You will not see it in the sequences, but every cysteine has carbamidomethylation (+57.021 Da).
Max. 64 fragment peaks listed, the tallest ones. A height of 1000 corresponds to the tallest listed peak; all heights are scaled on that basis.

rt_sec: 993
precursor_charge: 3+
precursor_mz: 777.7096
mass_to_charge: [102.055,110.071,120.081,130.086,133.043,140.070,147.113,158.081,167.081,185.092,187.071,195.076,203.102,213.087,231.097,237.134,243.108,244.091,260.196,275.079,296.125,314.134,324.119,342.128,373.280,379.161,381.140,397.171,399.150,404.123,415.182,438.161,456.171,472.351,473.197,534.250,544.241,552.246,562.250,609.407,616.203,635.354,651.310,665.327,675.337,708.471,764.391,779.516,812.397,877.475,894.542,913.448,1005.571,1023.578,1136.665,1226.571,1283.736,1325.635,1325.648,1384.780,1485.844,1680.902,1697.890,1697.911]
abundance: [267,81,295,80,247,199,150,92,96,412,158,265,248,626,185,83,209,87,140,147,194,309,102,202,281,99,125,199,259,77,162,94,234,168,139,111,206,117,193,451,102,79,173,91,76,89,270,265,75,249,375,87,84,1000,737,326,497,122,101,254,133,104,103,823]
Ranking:
1) ETEGGCPDTTFIEDAVHVLLK - 0.99
Modified residues: only the fixed ones; Calculated mass: 2330.1100 Da; Share of listed intensity explained: 70%; Backbone bonds with an ion: 15 of 20; Observed mass: 2330.107 Da; Stretches of unproven order: E1-T2, E3-C6, P7-D8
Fragment assignments: a(1) (102.055), H immonium (110.071), F immonium (120.081), y(1)-NH3 (130.086), C(cam) immonium (133.043), y(1) (147.113), internal-EG (187.071), a(2) (203.102), b(2)-H2O (213.087), b(2) (231.097), internal-VH (237.134), internal-EGG (244.091), y(2) (260.196), internal-GGC (275.079), internal-PDT-H2O (296.125), internal-PDT (314.134), b(3)-H2O (342.128), y(3) (373.280), b(4)-H2O (399.150), internal-EGGC (404.123), internal-PDTT (415.182), b(5)-H2O (456.171), y(4) (472.351), internal-PDTTF (562.250), y(5) (609.407), b(6)-H2O (616.203), internal-PDTTFI (675.337), y(6) (708.471), y(7) (779.516), y(8) (894.542), y(9)-H2O (1005.571), y(9) (1023.578), y(10) (1136.665), y(11) (1283.736), y(12) (1384.780), y(13) (1485.844), y(15) (1697.911)

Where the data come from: Sample details: material: cells. Protein cleavage by trypsin. Measurements were performed with Orbitrap Fusion Lumos as the instrument.